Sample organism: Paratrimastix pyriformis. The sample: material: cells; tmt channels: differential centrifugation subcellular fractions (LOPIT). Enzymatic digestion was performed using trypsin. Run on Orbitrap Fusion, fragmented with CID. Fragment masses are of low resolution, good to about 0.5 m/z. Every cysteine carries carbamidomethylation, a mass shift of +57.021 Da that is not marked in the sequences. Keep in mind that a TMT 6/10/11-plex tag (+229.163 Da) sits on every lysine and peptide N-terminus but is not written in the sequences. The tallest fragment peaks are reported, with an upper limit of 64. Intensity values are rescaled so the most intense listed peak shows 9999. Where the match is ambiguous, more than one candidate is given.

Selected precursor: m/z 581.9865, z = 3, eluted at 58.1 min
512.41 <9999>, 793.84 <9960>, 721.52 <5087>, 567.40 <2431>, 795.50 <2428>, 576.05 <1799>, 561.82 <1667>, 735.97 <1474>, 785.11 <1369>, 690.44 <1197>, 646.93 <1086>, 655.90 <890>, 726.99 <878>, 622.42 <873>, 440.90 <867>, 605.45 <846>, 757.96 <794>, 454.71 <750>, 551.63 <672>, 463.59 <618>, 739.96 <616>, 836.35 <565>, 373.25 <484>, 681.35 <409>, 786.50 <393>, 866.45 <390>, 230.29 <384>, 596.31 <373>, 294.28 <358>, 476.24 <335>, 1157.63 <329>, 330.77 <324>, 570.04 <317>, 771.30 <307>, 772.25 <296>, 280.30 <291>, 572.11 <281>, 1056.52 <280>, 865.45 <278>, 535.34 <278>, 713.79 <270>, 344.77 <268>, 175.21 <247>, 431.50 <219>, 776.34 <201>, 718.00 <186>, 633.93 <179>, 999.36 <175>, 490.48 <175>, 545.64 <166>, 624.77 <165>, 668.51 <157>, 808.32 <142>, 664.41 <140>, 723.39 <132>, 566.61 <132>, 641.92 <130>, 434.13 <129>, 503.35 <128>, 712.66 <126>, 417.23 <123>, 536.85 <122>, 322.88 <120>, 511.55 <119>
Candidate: KTGYDVSTCVR, 0.99
Molecular formula: C69[13C]8H128N18[15N]2O23S
Theoretical neutral mass: 1742.9391 Da
Source protein: Luminal-binding protein 4 (PAPYR_3039, A0ABQ8UTB7)
Position in protein: 379-389
Observed mass: 1742.938 Da
Identified fragments: 175.21 (y1 +R) | 535.34 (y4 +TCV) | 622.42 (y5 +S) | 721.52 (y6 +V) | 836.35 (y7 +D) | 1056.52 (y9 +GY) | 1157.63 (y10 +T) | 294.28 (b1++ +K) | 344.77 (b2++ +T) | 373.25 (b3++ +G) | 512.41 (b5++ +YD) | 561.82 (b6++ +V) | 605.45 (b7++ +S) | 655.90 (b8++ +T) | 735.97 (b9++ +C) | 646.93 (b8-H2O++) | 726.99 (b9-H2O++) | 576.05 (precursor-H2O+++)